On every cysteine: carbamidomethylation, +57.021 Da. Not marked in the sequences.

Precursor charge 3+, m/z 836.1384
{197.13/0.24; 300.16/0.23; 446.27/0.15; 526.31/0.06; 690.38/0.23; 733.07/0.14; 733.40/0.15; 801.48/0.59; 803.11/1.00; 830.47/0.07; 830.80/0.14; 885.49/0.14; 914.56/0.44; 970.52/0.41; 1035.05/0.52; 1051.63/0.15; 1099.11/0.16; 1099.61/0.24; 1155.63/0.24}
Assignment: VPLKEGIFKDAEQHLELLGLTR (likely); or VPLKEGIFKDAEQHLELLGITR (unlikely)
The sequence fits with Ile and with Leu.
Neutral mass: 2505.393 Da
Marked peaks (first sequence): y4 = 446.27, y7 = 801.48, y8 = 914.56, y9 = 1051.63, y9(2+) = 526.31, y12(2+) = 690.38, y15(2+) = 885.49, y17(2+) = 970.52, y18(2+) = 1035.05, y19(2+) = 1099.11, y19(3+) = 733.07, y20(2+) = 1155.63, y21(3+) = 803.11, b2 = 197.13, p-NH3(3+) = 830.47, int(EGI) = 300.16, p-NH3(3+) M+1 = 830.80, y19(2+) M+1 = 1099.61

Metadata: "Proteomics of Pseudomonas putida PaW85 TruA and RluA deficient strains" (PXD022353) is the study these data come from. Sample: Pseudomonas putida KT2440. Recorded for this sample: strain: PaW85 (KT2440 isogenic); material: whole cells; genotype: wild type; medium: M9 glucose + casamino acids; time: mid-log phase. The peptides result from digestion with trypsin. Instrument of acquisition: LTQ Orbitrap XL.